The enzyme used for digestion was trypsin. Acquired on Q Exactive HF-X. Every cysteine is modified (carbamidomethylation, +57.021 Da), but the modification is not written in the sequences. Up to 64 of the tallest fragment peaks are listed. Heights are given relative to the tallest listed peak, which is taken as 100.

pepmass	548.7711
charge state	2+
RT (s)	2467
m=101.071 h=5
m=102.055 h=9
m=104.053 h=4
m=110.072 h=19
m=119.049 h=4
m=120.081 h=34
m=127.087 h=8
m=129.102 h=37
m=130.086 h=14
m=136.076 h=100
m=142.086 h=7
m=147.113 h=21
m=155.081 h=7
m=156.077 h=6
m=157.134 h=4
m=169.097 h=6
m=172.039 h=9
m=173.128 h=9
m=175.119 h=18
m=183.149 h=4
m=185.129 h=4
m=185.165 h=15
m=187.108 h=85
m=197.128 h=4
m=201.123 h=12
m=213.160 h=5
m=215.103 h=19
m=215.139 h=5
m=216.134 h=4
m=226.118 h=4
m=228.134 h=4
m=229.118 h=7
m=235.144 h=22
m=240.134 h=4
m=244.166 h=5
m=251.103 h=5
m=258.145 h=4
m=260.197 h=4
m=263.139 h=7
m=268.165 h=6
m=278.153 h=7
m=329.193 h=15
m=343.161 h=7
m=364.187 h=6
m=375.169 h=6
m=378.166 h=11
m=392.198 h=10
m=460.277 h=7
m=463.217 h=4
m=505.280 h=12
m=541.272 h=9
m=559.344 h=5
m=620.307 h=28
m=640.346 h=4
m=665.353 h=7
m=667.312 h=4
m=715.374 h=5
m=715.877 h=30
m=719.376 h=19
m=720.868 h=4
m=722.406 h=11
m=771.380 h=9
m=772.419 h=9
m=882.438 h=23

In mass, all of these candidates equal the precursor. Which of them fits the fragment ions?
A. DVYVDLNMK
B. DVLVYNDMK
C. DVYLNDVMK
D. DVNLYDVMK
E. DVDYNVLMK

Option A: DVYVDLNMK. Matched b and y ions: 9 for A, 4 for B, 6 for C, 4 for D and 4 for E.

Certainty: very high
Peak identities: 147.113 y1, 278.153 y2, 392.198 y3, 505.280 y4, 620.307 y5, 719.376 y6, 882.438 y7, 215.103 b2, 378.166 b3, 129.102 y1-H2O, 130.086 y1-NH3, 375.169 y3-NH3, 187.108 a2, 201.123 DL-CO internal, 228.134 LN internal, 229.118 DL internal, 235.144 VY-CO internal, 263.139 VY internal, 343.161 DLN internal, 104.053 imm. M, 136.076 imm. Y